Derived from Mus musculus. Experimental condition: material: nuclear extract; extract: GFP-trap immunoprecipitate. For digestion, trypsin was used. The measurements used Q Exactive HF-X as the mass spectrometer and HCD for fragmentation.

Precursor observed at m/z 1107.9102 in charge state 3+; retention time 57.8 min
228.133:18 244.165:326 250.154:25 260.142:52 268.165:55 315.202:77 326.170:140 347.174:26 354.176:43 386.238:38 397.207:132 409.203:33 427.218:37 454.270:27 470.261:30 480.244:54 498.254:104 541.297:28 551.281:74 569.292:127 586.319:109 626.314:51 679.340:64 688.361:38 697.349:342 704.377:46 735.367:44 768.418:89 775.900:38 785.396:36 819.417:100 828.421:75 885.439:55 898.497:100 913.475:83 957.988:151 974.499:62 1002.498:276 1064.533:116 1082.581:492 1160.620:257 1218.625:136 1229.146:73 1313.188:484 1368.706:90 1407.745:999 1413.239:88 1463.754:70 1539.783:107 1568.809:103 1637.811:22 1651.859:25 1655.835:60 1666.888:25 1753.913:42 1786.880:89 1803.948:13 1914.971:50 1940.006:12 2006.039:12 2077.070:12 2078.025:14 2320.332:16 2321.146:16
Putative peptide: APVETAQPAHPSPVSVSMKPDLPSPLSSQAAPK, probability 99%
Modified residues: none
Source protein: Msx2-interacting protein (Spen, Q62504)
Position in protein: 3402-3434
Taxon: Mus musculus
Measured neutral mass: 3320.709 Da
Labelled peaks:
* 244.17 = y2
* 250.15 = b3-18
* 260.14 = int. MK
* 268.17 = b3
* 315.20 = y3
* 326.17 = int. PVE
* 347.17 = int. SMK
* 386.24 = y4
* 397.21 = b4
* 427.22 = int. PVET
* 470.26 = a5
* 480.24 = b5-18
* 498.25 = b5
* 541.30 = a6
* 551.28 = b6-18
* 569.29 = b6
* 626.31 = int. PVETAQ
* 679.34 = b7-18
* 688.36 = y7
* 697.35 = b7
* 704.38 = y14(2+)
* 735.37 = b15(2+)
* 768.42 = y15(2+)
* 775.90 = b16-18(2+)
* 819.42 = b17-18(2+)
* 828.42 = b17(2+)
* 898.50 = y9
* 957.99 = b19(2+)
* 974.50 = a10
* 1002.50 = b10
* 1082.58 = y11
* 1160.62 = y23(2+)
* 1229.15 = y24(2+)
* 1313.19 = y26(2+)
* 1368.71 = y27-17(2+)
* 1407.75 = y14
* 1539.78 = b31(2+)
* 1568.81 = b16
* 1637.81 = b17-18
* 1655.84 = b17
* 1666.89 = y16
* 1753.91 = y17
* 1786.88 = b18
* 1914.97 = b19
* 1940.01 = y19